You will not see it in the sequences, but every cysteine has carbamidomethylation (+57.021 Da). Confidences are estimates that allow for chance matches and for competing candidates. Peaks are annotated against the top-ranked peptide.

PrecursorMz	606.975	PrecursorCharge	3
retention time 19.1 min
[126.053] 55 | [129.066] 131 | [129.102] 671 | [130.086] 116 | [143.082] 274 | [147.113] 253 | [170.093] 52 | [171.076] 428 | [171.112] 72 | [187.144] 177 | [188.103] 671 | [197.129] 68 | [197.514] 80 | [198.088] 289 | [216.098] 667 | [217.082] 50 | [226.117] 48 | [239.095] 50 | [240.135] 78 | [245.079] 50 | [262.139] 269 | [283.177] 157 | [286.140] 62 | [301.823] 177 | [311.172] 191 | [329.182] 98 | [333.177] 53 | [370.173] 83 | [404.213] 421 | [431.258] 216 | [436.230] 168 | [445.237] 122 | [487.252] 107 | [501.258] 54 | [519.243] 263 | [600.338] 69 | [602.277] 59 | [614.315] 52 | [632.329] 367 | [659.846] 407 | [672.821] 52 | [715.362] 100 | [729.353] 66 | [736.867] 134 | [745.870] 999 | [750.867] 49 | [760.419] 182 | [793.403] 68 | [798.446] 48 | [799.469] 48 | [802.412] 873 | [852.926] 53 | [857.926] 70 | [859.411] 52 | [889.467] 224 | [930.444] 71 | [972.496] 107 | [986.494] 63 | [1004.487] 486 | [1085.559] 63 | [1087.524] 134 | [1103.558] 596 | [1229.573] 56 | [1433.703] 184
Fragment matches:
ion	m/z
y1 +K	147.113
y2 +D	262.139
y3 +A	333.177
y4 +A	404.213
y5 +D	519.243
y6 +L	632.329
y7 +K	760.419
y8 +E	889.467
y8^2+	445.237
y9 +D	1004.487
y10 +V	1103.558
y12^2+ +SK	659.846
y13 +D	1433.703
y14^2+ +G	745.870
y15^2+ +L	802.412
b2 +NT	216.098
b3 +L	329.182
b9	930.444
y1-H2O	129.102
y1-NH3	130.086
y6-H2O	614.315
y8-H2O^2+	436.230
y14-H2O^2+	736.867
y15-H2O^2+	793.403
b2-H2O	198.088
b3-H2O	311.172
a2	188.103
int(AA)	143.082
int(LG)	171.112
int(DE-CO)	217.082
int(DE)	245.079
int(LGD)	286.140
Sequences that fit:
  NTLGDSKVDEKLDAADK	99%
Modified residues: none
Chemical formula: C75H127N21O31
Share of listed intensity explained: 76%
Cleavages seen: 14 of 16
Species: Sordaria macrospora
Stretches of unproven order: N1-T2, S6-K7

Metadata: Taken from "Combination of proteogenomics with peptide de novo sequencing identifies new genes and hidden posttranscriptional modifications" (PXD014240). Sample: Sordaria macrospora. Sample details: strain: R19027 (wild type); genotype: wild type; genome: PRJNA391581; material: mycelium; time: 7 days; medium: BMM liquid medium; method: trypsin digestion, pH 8. Enzyme: trypsin.